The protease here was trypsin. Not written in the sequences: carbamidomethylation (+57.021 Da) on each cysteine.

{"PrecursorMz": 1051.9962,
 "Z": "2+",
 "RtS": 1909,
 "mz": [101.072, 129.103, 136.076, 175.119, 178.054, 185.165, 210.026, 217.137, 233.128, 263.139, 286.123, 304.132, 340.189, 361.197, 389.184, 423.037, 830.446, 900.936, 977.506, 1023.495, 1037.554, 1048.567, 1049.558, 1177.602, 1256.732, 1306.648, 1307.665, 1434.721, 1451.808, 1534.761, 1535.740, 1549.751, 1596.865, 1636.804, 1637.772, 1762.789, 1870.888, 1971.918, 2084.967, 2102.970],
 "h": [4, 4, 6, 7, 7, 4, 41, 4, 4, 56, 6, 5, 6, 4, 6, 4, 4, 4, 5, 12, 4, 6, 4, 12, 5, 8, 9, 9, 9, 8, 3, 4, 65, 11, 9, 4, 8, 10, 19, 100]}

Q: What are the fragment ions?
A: imm(Y) 136.076, y1 175.119, b3-H2O 286.123, b3 304.132, y2 361.197, y6 830.446, y7 977.506, y8 1048.567, y9 1177.602, y10 1306.648, y11 1434.721, y12 1549.751, y13 1636.804, y15 1870.888, y16 1971.918, p 2102.970

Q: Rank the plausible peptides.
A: MTAYSDKEEAFNELLWR
How sure: high, 99%

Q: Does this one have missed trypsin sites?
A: The number of missed sites is 1: after K7.

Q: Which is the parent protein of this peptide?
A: DJ1/PfpI superfamily protein (ACA1_132860, L8GVK7), residues 177 to 193.

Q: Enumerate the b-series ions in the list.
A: b3.

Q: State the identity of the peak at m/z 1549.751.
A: m/z 1549.751, ion y12, the last 12 residues (DKEEAFNELLWR), charge 1+.